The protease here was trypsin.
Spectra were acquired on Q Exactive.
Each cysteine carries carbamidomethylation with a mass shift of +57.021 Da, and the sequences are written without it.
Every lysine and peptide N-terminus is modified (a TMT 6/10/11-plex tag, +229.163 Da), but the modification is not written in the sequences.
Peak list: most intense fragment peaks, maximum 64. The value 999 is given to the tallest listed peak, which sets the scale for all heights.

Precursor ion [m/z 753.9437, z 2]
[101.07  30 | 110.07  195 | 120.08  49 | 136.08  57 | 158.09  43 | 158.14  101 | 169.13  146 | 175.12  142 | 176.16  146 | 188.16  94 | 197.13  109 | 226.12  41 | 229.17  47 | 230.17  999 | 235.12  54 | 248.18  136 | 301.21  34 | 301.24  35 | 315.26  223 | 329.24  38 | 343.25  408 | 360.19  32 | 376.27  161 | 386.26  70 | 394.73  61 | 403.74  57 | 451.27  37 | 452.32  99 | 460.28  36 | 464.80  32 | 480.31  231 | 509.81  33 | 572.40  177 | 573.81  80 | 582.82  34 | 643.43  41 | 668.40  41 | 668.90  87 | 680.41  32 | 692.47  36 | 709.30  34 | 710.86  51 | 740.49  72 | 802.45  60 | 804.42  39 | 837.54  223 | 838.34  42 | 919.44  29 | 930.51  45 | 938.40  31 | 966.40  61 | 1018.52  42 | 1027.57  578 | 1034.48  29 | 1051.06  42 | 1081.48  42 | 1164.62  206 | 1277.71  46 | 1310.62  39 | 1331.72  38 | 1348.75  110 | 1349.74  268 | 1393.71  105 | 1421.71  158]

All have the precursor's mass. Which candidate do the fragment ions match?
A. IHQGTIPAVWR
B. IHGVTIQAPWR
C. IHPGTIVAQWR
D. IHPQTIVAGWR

IHPQTIVAGWR, labeled D.

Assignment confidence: firm
Ion assignments:
101.07  imm(Q)
110.07  imm(H)
158.09  y1-NH3
175.12  y1
230.17  whole tag
315.26  a1
343.25  b1
394.73  b5-H2O 2+
403.74  b5 2+
451.27  b6-H2O 2+
452.32  a2
460.28  b6 2+
480.31  b2
509.81  b7 2+
573.81  y10-H2O 2+
582.82  y10 2+
802.45  y7
930.51  y8
1027.57  y9
1164.62  y10